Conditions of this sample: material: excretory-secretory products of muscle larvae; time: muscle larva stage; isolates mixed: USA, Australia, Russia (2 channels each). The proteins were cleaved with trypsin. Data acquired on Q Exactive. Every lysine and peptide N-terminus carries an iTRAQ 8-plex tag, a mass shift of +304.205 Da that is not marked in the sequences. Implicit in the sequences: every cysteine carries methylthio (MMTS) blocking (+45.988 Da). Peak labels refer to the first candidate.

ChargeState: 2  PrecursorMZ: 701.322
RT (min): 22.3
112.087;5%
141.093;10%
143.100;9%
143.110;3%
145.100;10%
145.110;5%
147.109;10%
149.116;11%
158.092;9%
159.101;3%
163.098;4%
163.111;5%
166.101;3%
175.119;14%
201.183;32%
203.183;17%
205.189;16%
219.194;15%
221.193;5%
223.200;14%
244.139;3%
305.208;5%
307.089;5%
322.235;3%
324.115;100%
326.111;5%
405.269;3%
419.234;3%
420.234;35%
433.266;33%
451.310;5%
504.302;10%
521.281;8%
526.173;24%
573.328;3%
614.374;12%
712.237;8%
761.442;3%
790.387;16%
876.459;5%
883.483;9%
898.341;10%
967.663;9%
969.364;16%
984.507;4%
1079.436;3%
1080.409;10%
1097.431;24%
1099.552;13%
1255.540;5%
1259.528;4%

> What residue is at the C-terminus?
Residue: arginine (R).

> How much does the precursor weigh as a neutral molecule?
1400.629 Da [(m/z − 1.00728) × 2].

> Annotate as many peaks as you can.
324.115 = y2 | 433.266 = b1 | 526.173 = y4 | 969.364 = y9 | 175.119 = y1 | 504.302 = b2 | 898.341 = y8 | 158.092 = y1-NH3 | 712.237 = y6 | 307.089 = y2-NH3 | 876.459 = b6 | 112.087 = Imm-R-NH3 | 405.269 = a1 | 761.442 = b5 | 573.328 = b3-H2O

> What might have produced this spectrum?
QASVADSDCR (very high)

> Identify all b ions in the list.
b1, b2, b5 and b6.

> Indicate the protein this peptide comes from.
Uncharacterized protein (T4D_6606, A0A0V1FU42), residues 69 to 78; it is shared, with other genes numbering 1.

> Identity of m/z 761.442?
The ion b5 gives the peak at m/z 761.442; it corresponds to the first 5 residues (QASVA), charge 1+.

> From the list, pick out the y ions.
y1, y2, y4, y6, y8 and y9.